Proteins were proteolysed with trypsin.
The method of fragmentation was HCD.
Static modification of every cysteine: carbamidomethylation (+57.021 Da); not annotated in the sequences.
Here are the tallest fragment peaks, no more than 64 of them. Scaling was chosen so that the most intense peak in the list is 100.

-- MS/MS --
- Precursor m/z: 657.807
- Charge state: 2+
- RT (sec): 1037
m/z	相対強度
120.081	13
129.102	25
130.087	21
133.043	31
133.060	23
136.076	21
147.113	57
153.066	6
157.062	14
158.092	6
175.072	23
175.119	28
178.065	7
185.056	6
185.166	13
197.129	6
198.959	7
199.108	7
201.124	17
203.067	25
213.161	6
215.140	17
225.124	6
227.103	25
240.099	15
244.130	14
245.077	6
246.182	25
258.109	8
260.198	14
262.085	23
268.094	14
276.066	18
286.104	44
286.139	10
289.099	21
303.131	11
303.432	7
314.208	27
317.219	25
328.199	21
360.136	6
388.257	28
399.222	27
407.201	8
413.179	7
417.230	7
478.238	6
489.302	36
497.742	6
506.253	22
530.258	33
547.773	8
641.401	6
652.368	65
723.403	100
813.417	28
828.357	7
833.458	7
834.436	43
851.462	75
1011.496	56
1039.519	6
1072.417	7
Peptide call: DSTCQAYTAAVK
Certainty: 0.99
Mods: only the fixed ones
Molecular formula: C54H87N15O21S
Calculated mass: 1313.5922 Da
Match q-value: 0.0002
Precursor neutral mass: 1313.599 Da
What each peak is: 129.10: y1-H2O+; 130.09: y1-NH3+; 133.04: Imm-C(cam); 136.08: Imm-Y; 147.11: y1+; 175.07: a2+; 185.06: b2-H2O+; 203.07: b2+; 244.13: internal TAA; 246.18: y2+; 262.09: internal TC; 286.10: b3-H2O+; 289.10: internal CQ; 317.22: y3+; 360.14: internal CQA; 388.26: y4+; 417.23: y8-H2O++; 489.30: y5+; 497.74: y9-NH3++; 506.25: y9++; 547.77: y10-H2O++; 652.37: y6+; 723.40: y7+; 833.46: y8-H2O+; 834.44: y8-NH3+; 851.46: y8+; 1011.50: y9+